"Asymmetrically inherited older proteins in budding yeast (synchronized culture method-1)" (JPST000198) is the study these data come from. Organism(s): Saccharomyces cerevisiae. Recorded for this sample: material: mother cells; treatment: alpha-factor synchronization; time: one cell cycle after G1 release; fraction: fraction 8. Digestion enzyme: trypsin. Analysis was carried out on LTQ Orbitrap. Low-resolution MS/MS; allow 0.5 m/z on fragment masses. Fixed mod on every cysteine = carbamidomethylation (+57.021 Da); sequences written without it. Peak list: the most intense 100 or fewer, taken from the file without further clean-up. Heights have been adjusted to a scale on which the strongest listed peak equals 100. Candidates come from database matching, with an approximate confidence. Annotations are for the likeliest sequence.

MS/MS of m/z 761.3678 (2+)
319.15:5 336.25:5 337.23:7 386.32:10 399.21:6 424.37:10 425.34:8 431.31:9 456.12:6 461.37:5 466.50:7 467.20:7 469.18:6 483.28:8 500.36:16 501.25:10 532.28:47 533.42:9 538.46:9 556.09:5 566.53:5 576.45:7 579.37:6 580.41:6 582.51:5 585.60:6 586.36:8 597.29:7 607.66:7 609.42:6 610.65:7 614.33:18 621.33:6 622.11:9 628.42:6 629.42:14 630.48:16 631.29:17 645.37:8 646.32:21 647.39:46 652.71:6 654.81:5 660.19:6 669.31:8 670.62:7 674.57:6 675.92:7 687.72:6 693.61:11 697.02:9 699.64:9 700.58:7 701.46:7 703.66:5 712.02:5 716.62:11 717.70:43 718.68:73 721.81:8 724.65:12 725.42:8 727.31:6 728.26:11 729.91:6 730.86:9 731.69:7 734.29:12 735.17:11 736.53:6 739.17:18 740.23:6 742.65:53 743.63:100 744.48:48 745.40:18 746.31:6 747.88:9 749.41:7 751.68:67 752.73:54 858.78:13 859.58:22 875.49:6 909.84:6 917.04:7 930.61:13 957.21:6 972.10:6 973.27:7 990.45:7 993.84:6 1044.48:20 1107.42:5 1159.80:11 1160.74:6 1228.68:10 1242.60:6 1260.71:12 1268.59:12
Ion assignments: 431.31: y(3), 532.28: y(4), 647.39: y(5), 859.58: y(7), 930.61: y(8), 1044.48: y(9), 1260.71: y(11), 875.49: b(8), 990.45: b(9), 1228.68: b(11), 629.42: y(5)-H2O, 1242.60: y(11)-H2O, 461.37: b(4)-NH3, 645.37: b(6)-H2O, 646.32: b(6)-NH3, 533.42: y(4) isotope
Potential peptides: {"FNTDNAVIDTHFK": "very high, 99%"}
Modified residues: none
Chemical formula: C68H100N18O22
Theoretical neutral mass: 1520.7260 Da
Precursor error: -3.2 ppm
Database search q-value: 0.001
Neutral mass: 1520.721 Da
Residues whose order the peaks leave open: F1-N2, T3-D4, V7-I8, F12-K13